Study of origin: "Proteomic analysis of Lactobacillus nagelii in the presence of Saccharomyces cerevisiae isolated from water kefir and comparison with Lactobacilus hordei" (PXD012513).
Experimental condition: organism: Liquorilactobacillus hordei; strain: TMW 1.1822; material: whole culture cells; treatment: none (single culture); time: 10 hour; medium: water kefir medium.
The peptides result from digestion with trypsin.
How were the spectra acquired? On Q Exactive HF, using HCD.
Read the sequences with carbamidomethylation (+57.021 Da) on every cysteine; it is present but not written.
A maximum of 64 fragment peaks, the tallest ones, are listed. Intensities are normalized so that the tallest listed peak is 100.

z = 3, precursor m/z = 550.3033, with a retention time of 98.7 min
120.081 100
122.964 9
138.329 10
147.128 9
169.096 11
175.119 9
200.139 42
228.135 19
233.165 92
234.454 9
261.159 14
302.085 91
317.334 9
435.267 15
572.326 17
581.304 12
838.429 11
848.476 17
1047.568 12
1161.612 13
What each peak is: y1 +R 175.119, y3 +FL 435.267, y4 +H 572.326, y6 +YI 848.476, y8 +AQ 1047.568, y9 +N 1161.612, y9^2 581.304, b2 +FL 261.159, a2 233.165, internal-LN-28 200.139, internal-LN 228.135, immonium F 120.081
Candidate sequences:
#1 FLNINAQYIHFLR [99%]
Modified residues: none
Formula: C79H117N21O18
Monoisotopic mass: 1647.8885 Da
Precursor mass error: -0.3 ppm
Bond coverage: 7 of 12
Protein: ATP-dependent DNA helicase (BSQ49_01095, A0A3S6QM28)
Species: Liquorilactobacillus hordei
Residues the ladder does not order: F1-L2, N3-I4, A6-Q7, Y8-I9, F11-L12